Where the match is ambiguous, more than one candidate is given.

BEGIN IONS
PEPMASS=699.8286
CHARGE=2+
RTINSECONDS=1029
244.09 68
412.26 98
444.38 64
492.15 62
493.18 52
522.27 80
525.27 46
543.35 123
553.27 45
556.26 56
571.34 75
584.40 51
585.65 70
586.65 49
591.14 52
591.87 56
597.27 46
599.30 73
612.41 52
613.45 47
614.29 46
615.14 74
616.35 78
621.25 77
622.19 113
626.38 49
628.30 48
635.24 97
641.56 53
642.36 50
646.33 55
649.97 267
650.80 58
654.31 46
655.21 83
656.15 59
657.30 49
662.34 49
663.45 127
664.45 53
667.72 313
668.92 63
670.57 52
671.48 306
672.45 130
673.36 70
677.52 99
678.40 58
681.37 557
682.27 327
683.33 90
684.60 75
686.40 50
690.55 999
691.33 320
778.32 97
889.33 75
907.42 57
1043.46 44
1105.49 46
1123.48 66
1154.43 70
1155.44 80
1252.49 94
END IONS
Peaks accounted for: none made
Ranked matches: no reliable match
Precursor neutral mass: 1397.643 Da

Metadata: Note that the data were acquired on Orbitrap Fusion ETD with CID fragmentation. Expect fragment mass errors of up to 0.5 m/z. Source: synthetic peptides.